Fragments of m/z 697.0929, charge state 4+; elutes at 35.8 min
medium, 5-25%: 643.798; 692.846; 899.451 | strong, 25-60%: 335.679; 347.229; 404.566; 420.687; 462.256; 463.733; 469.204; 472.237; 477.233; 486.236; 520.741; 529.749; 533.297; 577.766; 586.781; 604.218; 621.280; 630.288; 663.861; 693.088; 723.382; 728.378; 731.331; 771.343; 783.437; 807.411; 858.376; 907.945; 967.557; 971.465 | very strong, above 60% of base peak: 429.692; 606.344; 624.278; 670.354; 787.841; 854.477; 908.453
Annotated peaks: {"y6": 771.343, "y7 +S": 858.376, "y7++": 429.692, "y8 +L": 971.465, "y8++": 486.236, "y9++ +S": 529.749, "b4": 472.237, "b6 +RC": 731.331, "b16++": 907.945, "y7-H2O++": 420.687, "y8-H2O++": 477.233, "y9-H2O++": 520.741, "b16-NH3++": 899.451, "p-NH3++++": 692.846, "b16++ M+1": 908.453}
Proposed sequence: RAM[Oxidation]PRCKIKNCGQPQSLSNGDFRY - probable, 90%
Formula: C116H189N39O35S3
Calculated mass: 2784.3370 Da
Neutral mass: 2784.342 Da
Order not shown by the fragments: R1-P4, R5-C6, K7-Q15, N19-Y24

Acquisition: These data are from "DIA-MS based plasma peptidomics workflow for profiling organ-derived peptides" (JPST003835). The sample was obtained from Mus musculus. Experimental condition: material: pancreas; extract: endogenous peptide extract. Digestion: none; peptides measured without protease treatment. The experiment used timsTOF HT as its mass spectrometer.